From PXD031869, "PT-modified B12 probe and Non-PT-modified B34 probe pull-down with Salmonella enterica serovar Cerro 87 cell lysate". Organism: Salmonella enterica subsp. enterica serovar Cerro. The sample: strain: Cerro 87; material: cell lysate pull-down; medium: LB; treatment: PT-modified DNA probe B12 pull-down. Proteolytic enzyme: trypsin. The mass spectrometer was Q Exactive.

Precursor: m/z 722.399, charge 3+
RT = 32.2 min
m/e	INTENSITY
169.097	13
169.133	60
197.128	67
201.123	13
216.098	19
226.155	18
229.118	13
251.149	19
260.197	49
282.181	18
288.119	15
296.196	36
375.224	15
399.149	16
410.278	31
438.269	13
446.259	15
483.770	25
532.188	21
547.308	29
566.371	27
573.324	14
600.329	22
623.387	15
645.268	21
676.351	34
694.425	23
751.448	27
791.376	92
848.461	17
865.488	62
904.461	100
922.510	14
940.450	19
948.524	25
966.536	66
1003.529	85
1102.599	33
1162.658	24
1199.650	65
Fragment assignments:
mz,ion
260.197,y2
375.224,y3
446.259,y4
547.308,y5
676.351,y6
791.376,y7
904.461,y8
1003.529,y9
1102.599,y10
1199.650,y11
600.329,y11 2+
226.155,b2
410.278,b4
566.371,b6
623.387,b7
694.425,b8
751.448,b9
865.488,b10
966.536,b11
483.770,b11 2+
1162.658,b13
197.128,b4-NH3 2+
848.461,b10-NH3
948.524,b11-H2O
573.324,b13-NH3 2+
169.097,internal PA
201.123,internal ID-CO
216.098,internal NT
229.118,internal ID
282.181,internal PAI
288.119,internal TAD
296.196,internal PVV
438.269,internal PAIGV
Peptide call: KPAIGVGAGNTPVVIDETADIK
Probability correct: 99%
Also possible: -
Chemical formula: C95H161N25O32
Calculated mass: 2164.1739 Da
Bond coverage: 17 of 21
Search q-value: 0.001
Measured neutral mass: 2164.175 Da
Cleavage: one end was not made by the enzyme
Residues the ladder does not order: K1-P2, A3-I4, G5-V6, I21-K22